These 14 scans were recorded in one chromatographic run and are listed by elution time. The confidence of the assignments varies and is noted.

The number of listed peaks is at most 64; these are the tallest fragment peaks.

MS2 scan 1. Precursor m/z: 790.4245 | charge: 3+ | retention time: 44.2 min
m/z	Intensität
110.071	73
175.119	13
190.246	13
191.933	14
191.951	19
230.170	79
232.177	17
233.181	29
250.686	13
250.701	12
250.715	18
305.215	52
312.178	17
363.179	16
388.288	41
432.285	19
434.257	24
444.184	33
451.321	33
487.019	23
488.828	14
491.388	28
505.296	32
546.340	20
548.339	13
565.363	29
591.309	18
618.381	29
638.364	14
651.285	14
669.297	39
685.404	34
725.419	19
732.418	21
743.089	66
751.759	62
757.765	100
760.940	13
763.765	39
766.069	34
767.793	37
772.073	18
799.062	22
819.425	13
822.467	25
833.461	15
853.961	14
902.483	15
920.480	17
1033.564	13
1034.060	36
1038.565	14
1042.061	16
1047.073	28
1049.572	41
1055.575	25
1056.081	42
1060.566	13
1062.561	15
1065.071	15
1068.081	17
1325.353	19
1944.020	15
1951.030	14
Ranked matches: {"(tmtpro)-EAINTS(ph)K(tmtpro)DQENK(tmtpro)": "very likely, 95%", "(tmtpro)-EAINT(ph)SK(tmtpro)DQENK(tmtpro)": "long shot, 5%"}
The peaks do not settle the modification site.
Precursor error: +2.5 ppm; Share of listed intensity explained: 28%
Peaks accounted for, assuming the first:
precursor-H3PO4+++: 757.77
tag ion: 305.22
y_6++: 685.40
y_1: 451.32
b_2: 505.30
b_3: 618.38
y_2: 565.36
y_4: 822.47
b_1: 434.26
b_4: 732.42
b_8-H3PO4++: 725.42
b_6-H3PO4: 902.48
b_5: 833.46
b_10-H3PO4++: 853.96
y_2-NH3: 548.34
y_8++: 819.43

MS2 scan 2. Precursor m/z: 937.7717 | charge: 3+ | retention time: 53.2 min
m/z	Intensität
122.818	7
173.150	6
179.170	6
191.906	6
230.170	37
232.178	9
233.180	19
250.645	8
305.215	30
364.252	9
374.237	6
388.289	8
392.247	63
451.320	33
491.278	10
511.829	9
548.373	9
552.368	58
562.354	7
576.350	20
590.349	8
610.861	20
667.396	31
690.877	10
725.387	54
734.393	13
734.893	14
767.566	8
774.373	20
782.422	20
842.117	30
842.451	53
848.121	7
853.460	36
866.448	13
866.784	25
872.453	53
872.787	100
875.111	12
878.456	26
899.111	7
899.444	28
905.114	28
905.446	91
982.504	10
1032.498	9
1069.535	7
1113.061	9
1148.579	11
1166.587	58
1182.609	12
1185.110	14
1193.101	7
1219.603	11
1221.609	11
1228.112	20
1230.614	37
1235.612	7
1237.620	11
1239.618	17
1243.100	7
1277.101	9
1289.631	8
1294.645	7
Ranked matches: {"(tmtpro)-SPTK(tmtpro)ES(ph)C(cam)S(ph)PSEADDTK(tmtpro)": "near certain, 99%"}
Precursor error: +1.0 ppm; Share of listed intensity explained: 37%
Peaks accounted for:
b_1: 392.25
y_2: 552.37
y_8: 1166.59
y_5: 853.46
y_1: 451.32
y_3: 667.40
tag ion: 305.22
precursor-H3PO4+++: 905.11
b_8-H3PO4++: 774.37
b_6-H3PO4++: 610.86
y_4: 782.42
b_5++: 576.35
y_8-H2O: 1148.58
b_7-H3PO4++: 690.88
y_6: 982.50
a_1: 364.25
b_4++: 511.83
b_3: 590.35
a_3: 562.35
y_7: 1069.54
y_9-H3PO4: 1235.61

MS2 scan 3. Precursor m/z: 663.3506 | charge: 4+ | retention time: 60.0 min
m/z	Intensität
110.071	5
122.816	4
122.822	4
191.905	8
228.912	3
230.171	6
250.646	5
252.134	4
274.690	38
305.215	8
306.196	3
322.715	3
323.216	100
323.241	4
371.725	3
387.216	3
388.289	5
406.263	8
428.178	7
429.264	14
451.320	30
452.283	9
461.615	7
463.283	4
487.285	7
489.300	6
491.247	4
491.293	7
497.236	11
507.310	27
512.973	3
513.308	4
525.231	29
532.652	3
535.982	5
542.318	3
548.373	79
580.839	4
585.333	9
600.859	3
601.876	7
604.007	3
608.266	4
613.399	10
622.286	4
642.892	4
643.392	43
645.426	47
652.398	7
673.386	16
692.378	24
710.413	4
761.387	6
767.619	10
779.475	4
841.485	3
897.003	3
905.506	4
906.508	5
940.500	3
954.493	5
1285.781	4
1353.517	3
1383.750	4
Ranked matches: {"(tmtpro)-TTPS(ph)PK(tmtpro)T(ph)PPGSGEPPK(tmtpro)": "very likely, 95%"}
Precursor error: +3.6 ppm; Share of listed intensity explained: 62%
Peaks accounted for:
y_3++: 323.22
y_2: 548.37
y_3: 645.43
y_2++: 274.69
y_1: 451.32
internal PPGSGE: 525.23
b_2: 507.31
b_7-H3PO4++: 692.38
b_4-H3PO4: 673.39
y_9++: 585.33
tag ion: 305.22
b_1: 406.26
b_6-H3PO4++: 601.88
internal PGSGE: 428.18
b_2-H2O: 489.30
b_13-H3PO4++: 954.49
internal PPG: 252.13
b_7-H3PO4: 1383.75

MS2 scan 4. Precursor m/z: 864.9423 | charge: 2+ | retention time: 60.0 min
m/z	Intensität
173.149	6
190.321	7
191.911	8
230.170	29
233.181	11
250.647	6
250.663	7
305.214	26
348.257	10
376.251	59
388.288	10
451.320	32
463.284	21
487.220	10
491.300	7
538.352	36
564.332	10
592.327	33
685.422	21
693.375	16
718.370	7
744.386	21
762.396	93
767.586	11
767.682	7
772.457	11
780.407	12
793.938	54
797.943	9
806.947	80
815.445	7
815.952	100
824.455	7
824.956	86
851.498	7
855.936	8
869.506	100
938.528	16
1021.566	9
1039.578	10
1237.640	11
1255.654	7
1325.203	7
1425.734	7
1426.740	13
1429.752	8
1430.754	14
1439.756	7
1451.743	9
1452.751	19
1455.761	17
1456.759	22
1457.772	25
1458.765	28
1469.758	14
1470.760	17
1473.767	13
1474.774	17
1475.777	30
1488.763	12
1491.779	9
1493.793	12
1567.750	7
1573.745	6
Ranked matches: {"(tmtpro)-ASETS(ph)PSFSK(tmtpro)": "near certain, 98%"}
Precursor error: +4.2 ppm; Share of listed intensity explained: 45%
Peaks accounted for:
precursor-H3PO4++: 815.95
y_5: 869.51
b_5-H3PO4: 762.40
b_1: 376.25
y_2: 538.35
b_3: 592.33
y_1: 451.32
tag ion: 305.21
y_3: 685.42
b_2: 463.28
b_4: 693.38
y_6-H3PO4: 938.53
y_4: 772.46
a_1: 348.26
y_7-H3PO4: 1039.58
a_3: 564.33
precursor-H2O++: 855.94
y_9-H3PO4: 1255.65
y_5-H2O: 851.50

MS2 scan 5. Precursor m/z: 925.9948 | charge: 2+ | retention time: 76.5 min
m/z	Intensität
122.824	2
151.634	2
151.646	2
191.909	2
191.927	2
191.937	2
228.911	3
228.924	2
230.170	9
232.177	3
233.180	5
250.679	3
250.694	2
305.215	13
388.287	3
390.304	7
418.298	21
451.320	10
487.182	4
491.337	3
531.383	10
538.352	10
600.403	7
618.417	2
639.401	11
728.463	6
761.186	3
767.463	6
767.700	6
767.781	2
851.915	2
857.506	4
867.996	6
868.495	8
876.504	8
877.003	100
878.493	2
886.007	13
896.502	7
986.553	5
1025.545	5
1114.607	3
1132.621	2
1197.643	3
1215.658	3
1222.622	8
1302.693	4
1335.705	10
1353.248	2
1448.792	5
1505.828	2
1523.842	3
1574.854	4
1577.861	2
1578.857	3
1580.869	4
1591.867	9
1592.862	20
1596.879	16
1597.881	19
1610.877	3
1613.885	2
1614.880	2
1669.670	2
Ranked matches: {"(tmtpro)-LLS(ph)QEEQTSK(tmtpro)": "near certain, 99%"}
Precursor error: +3.6 ppm; Share of listed intensity explained: 55%
Peaks accounted for:
precursor-H3PO4++: 877.00
b_1: 418.30
tag ion: 305.22
y_3: 639.40
b_2: 531.38
y_1: 451.32
y_2: 538.35
y_9-H3PO4: 1335.71
y_8-H3PO4: 1222.62
a_1: 390.30
b_3-H3PO4: 600.40
y_5: 896.50
b_4-H3PO4: 728.46
y_4: 767.46
b_6-H3PO4: 986.55
y_6: 1025.55
b_5-H3PO4: 857.51
b_9-H3PO4: 1302.69
b_7-H3PO4: 1114.61
b_8-H3PO4: 1215.66
y_5-H2O: 878.49

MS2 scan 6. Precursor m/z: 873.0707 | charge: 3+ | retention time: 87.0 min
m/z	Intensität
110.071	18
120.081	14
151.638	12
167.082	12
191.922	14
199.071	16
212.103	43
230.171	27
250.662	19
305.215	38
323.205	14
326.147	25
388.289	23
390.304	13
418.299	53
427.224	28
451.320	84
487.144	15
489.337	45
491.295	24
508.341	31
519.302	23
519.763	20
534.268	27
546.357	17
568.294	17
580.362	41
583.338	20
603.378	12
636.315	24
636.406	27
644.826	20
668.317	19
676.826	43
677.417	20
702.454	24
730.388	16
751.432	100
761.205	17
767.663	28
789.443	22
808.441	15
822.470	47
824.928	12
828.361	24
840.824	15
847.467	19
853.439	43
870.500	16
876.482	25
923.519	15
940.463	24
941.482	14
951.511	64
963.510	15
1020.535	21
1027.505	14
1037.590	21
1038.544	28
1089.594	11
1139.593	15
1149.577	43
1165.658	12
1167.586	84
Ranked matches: {"(tmtpro)-IAFDAESEPNNSSGS(ph)M(ox)EK(tmtpro)": "very likely, 95%"}
Precursor error: -0.3 ppm; Share of listed intensity explained: 55%
Peaks accounted for:
b_4: 751.43
b_8: 1167.59
y_1: 451.32
b_6: 951.51
b_1: 418.30
b_5: 822.47
b_2: 489.34
internal PN: 212.10
y_10-H3PO4++: 676.83
y_5-H3PO4: 853.44
b_8-H2O: 1149.58
y_2: 580.36
tag ion: 305.22
b_7: 1038.54
y_5-H3PO4++: 427.22
b_3: 636.41
internal PNN: 326.15
b_7-H2O: 1020.54
a_8: 1139.59
a_6: 923.52
F immonium: 120.08
y_7-H3PO4: 1027.51
a_1: 390.30

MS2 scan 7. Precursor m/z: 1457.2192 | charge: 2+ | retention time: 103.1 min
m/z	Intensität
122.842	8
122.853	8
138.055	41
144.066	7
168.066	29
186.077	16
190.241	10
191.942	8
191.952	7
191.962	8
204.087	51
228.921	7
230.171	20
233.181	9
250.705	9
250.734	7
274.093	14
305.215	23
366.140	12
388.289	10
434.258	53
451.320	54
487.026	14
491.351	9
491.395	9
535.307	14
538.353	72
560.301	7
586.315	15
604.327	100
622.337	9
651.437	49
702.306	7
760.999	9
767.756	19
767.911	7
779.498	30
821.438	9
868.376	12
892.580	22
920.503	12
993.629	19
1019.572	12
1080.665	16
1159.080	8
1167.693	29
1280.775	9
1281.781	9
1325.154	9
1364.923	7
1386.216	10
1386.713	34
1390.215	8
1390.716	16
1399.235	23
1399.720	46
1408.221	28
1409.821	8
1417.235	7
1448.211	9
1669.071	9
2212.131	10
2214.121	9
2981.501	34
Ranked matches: {"(tmtpro)-ETS(ph)PSSNNSSEELSSTLQLSK(tmtpro)": "very likely, 95%"}
Precursor error: +3.1 ppm; Share of listed intensity explained: 48%
Peaks accounted for:
b_3-H3PO4: 604.33
y_2: 538.35
y_1: 451.32
b_1: 434.26
y_3: 651.44
y_4: 779.50
y_8: 1167.69
precursor-H3PO4++: 1408.22
tag ion: 305.22
y_5: 892.58
y_6: 993.63
y_7: 1080.67
b_2: 535.31
b_5-H2O: 868.38
y_18: 2212.13
precursor-H2O++: 1448.21
y_9 13C: 1281.78
y_9: 1280.78
y_10: 1409.82
b_3: 702.31

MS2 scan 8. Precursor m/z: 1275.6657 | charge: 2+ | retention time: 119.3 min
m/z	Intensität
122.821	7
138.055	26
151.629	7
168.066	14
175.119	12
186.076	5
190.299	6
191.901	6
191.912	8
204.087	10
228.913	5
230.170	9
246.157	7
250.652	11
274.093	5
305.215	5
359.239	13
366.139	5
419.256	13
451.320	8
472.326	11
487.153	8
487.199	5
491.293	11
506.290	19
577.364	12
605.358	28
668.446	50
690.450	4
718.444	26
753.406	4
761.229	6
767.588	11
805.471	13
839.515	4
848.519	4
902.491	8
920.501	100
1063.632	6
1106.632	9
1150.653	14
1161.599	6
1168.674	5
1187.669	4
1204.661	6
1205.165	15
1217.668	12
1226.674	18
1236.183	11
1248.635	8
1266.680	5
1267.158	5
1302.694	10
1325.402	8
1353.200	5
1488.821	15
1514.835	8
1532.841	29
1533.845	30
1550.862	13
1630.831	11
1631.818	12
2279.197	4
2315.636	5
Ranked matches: {"(tmtpro)-NSVLSDPGLDSPQTS(ph)PVILAR": "very likely, 95%"}
Precursor error: +4.1 ppm; Share of listed intensity explained: 59%
Peaks accounted for:
b_6: 920.50
y_6: 668.45
y_15-H3PO4 13C: 1533.85
y_15-H3PO4: 1532.84
b_3: 605.36
b_4: 718.44
b_2: 506.29
precursor-H3PO4++: 1226.67
y_11-H3PO4: 1150.65
y_3: 359.24
b_1: 419.26
b_5: 805.47
y_1: 175.12
a_3: 577.36
y_15: 1630.83
y_4: 472.33
b_10: 1302.69
y_11: 1248.64
b_6-H2O: 902.49
y_2: 246.16
y_10-H3PO4: 1063.63
y_10: 1161.60
tag ion: 305.22
precursor-NH3++: 1267.16
b_9: 1187.67
a_4: 690.45

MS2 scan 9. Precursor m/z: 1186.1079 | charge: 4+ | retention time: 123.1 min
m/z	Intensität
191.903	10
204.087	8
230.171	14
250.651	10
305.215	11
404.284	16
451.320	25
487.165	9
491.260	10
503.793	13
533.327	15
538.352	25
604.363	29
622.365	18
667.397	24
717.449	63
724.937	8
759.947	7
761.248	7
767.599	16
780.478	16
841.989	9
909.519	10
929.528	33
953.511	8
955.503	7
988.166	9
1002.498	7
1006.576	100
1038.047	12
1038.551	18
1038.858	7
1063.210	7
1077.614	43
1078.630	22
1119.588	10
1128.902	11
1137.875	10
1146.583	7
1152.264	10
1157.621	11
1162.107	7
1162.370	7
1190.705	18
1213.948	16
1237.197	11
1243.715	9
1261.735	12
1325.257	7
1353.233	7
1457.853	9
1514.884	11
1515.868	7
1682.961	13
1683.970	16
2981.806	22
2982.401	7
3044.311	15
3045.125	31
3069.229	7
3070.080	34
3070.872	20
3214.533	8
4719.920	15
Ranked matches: {"(tmtpro)-VEAIPNS(ph)K(tmtpro)SEEETS(ph)PLVTHQNPAGPVAIAPELESK(tmtpro)": "long shot, 25%", "(tmtpro)-VEAIPNSK(tmtpro)S(ph)EEETS(ph)PLVTHQNPAGPVAIAPELESK(tmtpro)": "long shot, 25%", "(tmtpro)-VEAIPNSK(tmtpro)SEEETS(ph)PLVT(ph)HQNPAGPVAIAPELESK(tmtpro)": "long shot, 15%", "(tmtpro)-VEAIPNSK(tmtpro)SEEET(ph)S(ph)PLVTHQNPAGPVAIAPELESK(tmtpro)": "long shot, 10%"}
The peaks do not settle the modification site.
Peaks accounted for, assuming the first:
y_6: 1006.58
b_4: 717.45
y_7: 1077.61
b_3: 604.36
y_2: 538.35
y_1: 451.32
y_3: 667.40
y_8: 1190.71
y_9-H2O++: 622.37
b_1: 404.28
y_4: 780.48
y_14 13C: 1683.97
b_2: 533.33
y_14: 1682.96
y_6++: 503.79
y_9: 1261.74
tag ion: 305.22
y_12: 1514.88
y_5: 909.52
y_11: 1457.85
y_14++: 841.99
y_9-H2O: 1243.72

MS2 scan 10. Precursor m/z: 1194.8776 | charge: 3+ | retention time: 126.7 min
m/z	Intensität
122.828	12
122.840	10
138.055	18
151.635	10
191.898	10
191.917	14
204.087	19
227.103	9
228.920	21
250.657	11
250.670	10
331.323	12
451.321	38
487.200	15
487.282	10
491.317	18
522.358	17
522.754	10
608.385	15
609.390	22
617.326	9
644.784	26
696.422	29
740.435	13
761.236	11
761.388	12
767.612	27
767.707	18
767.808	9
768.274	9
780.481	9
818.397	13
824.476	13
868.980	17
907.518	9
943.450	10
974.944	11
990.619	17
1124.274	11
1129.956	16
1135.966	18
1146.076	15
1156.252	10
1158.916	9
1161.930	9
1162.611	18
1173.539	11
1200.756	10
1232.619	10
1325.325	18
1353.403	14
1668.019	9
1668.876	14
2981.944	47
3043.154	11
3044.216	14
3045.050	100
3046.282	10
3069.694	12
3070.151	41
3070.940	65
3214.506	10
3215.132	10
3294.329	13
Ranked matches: {"(tmtpro)-GTGGDS(ph)GPEEDYLSLGAEAC(cam)NFM(ox)QSSAK(tmtpro)": "very likely, 85%", "(tmtpro)-GT(ph)GGDSGPEEDYLSLGAEAC(cam)NFM(ox)QSSAK(tmtpro)": "long shot, 5%"}
The peaks do not settle the modification site.
Precursor error: +8.0 ppm; Share of listed intensity explained: 17%
Peaks accounted for, assuming the first:
y_1: 451.32
y_4: 696.42
y_3: 609.39
y_2: 522.36
b_26-NH3: 3044.22
b_7-H3PO4: 818.40
y_5: 824.48
b_10-H3PO4: 1173.54
y_25-NH3: 3046.28
y_8: 1232.62
y_6-CH4SO: 907.52

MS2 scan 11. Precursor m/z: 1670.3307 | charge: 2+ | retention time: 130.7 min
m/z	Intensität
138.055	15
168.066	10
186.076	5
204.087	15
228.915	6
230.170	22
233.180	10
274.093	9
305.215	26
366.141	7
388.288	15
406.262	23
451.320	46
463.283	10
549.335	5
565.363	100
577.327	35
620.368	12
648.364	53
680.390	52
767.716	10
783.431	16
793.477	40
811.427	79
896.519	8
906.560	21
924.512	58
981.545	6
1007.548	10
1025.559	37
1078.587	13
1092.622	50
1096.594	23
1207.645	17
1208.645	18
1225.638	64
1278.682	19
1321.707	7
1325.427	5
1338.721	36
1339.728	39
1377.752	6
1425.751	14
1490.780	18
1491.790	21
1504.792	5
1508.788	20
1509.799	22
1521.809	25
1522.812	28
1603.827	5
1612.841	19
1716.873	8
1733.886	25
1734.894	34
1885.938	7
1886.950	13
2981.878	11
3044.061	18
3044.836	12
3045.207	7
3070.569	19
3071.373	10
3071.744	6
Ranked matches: {"(tmtpro)-TGNAYLTAELST(ph)PDGSVADGEILDNK(tmtpro)": "near certain, 98%"}
Precursor error: +1.6 ppm; Share of listed intensity explained: 79%
Peaks accounted for:
y_2: 565.36
b_5: 811.43
b_9: 1225.64
b_6: 924.51
b_4: 648.36
y_3: 680.39
y_7: 1092.62
y_1: 451.32
y_4: 793.48
b_10 13C: 1339.73
b_7: 1025.56
b_10: 1338.72
b_3: 577.33
y_14 13C: 1734.89
y_12 13C: 1522.81
tag ion: 305.22
y_12: 1521.81
y_14: 1733.89
b_8: 1096.59
b_1: 406.26
b_12-H3PO4 13C: 1509.80
y_5: 906.56
b_12-H3PO4: 1508.79
y_9: 1278.68
y_8 13C: 1208.65
y_8: 1207.65
a_5: 783.43
b_11: 1425.75
b_8-H2O: 1078.59
a_4: 620.37
b_2: 463.28
b_7-H2O: 1007.55
y_14-NH3: 1716.87
a_6: 896.52
b_10-NH3: 1321.71
y_10: 1377.75
y_12-NH3: 1504.79
a_3: 549.34

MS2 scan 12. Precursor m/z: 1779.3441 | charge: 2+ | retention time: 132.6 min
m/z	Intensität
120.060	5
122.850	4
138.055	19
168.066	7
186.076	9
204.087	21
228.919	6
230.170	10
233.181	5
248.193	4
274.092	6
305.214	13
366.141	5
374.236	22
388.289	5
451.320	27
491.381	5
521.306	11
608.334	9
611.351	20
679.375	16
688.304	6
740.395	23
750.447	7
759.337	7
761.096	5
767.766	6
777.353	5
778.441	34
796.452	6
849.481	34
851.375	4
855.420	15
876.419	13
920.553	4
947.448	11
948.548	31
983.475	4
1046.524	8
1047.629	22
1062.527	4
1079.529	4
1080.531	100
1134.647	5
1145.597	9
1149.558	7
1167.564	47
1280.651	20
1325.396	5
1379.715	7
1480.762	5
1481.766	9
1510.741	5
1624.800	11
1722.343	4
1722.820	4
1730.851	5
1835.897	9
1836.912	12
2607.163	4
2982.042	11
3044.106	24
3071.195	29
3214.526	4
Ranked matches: {"(tmtpro)-S(ph)FSAVAVVSSC(cam)ENPEETVLSPQDEC(cam)K(tmtpro)": "near certain, 98%"}
Precursor error: +3.8 ppm; Share of listed intensity explained: 66%
Peaks accounted for:
y_6: 1080.53
y_7: 1167.56
b_5-H3PO4: 778.44
b_6-H3PO4: 849.48
b_7-H3PO4: 948.55
y_1: 451.32
y_3: 740.40
y_2: 611.35
y_8: 1280.65
b_4-H3PO4: 679.38
y_4: 855.42
tag ion: 305.21
b_5: 876.42
y_13 13C: 1836.91
b_6: 947.45
b_13-H3PO4: 1624.80
b_2-H3PO4: 521.31
y_13: 1835.90
y_10 13C: 1481.77
b_3-H3PO4: 608.33
b_8: 1145.60
b_7: 1046.52
b_4-H2O: 759.34
y_7-H2O: 1149.56
y_9: 1379.72
b_3-H2O: 688.30
b_9-H3PO4: 1134.65
y_10: 1480.76
b_4: 777.35
b_12-H3PO4: 1510.74
y_6-H2O: 1062.53
y_5: 983.48

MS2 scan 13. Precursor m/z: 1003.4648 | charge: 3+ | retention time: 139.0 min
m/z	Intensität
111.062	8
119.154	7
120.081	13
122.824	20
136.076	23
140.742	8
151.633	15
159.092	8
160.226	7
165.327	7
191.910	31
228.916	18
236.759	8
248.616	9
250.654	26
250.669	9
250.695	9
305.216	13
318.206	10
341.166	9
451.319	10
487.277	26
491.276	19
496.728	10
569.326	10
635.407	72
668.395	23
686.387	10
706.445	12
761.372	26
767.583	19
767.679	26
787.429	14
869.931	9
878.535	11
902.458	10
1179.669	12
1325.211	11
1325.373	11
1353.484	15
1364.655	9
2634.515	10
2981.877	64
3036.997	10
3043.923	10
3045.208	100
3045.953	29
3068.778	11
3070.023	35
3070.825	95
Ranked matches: {"(tmtpro)-SFFTDGS(ph)LDSWGTSEDADAPSK(tmtpro)": "likely, 65%", "(tmtpro)-SFFTDGSLDS(ph)WGTSEDADAPSK(tmtpro)": "long shot, 15%", "(tmtpro)-SFFTDGSLDSWGTS(ph)EDADAPSK(tmtpro)": "long shot, 5%"}
The peaks do not settle the modification site.
Peaks accounted for, assuming the first:
y_3: 635.41
b_4: 787.43
F immonium: 120.08
tag ion: 305.22
y_4: 706.45
b_3: 686.39
y_3++: 318.21
y_1: 451.32
b_5: 902.46
y_11-NH3: 1364.66
W immonium: 159.09

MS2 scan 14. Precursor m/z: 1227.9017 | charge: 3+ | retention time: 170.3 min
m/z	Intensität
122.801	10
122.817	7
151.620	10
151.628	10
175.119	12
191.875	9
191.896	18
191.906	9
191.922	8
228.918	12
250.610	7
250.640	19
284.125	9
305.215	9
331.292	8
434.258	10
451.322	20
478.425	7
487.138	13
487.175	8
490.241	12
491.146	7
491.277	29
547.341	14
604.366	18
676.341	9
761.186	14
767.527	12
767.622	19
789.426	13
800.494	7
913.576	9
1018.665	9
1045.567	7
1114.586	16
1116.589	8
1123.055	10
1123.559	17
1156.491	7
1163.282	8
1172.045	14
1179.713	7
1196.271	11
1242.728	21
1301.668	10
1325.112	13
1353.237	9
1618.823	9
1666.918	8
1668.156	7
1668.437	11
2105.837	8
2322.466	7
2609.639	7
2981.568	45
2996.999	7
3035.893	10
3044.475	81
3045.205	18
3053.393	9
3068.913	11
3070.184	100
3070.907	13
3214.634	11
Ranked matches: {"(tmtpro)-ELPASEGGAGQS(ph)PADSGASLFSS(ph)PEVLSVWER": "long shot, 20%", "(tmtpro)-ELPASEGGAGQS(ph)PADS(ph)GASLFSSPEVLSVWER": "long shot, 20%", "(tmtpro)-ELPASEGGAGQSPADSGASLFS(ph)S(ph)PEVLSVWER": "long shot, 15%", "(tmtpro)-ELPASEGGAGQSPADSGAS(ph)LFSS(ph)PEVLSVWER": "long shot, 5%"}
The peaks do not settle the modification site.
Peaks accounted for, assuming the first:
y_9: 1114.59
b_2: 547.34
y_6: 789.43
y_3: 490.24
y_1: 175.12
b_1: 434.26
b_11: 1301.67
y_5: 676.34
tag ion: 305.22
b_9: 1116.59

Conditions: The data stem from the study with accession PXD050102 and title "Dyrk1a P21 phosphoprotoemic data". Sampled organism(s): Mus musculus. The sample: material: whole brain; time: postnatal day 21; extract: phosphopeptide immunoaffinity enrichment. The digesting enzyme was trypsin. The measurements used Orbitrap Fusion as the mass spectrometer and HCD for fragmentation.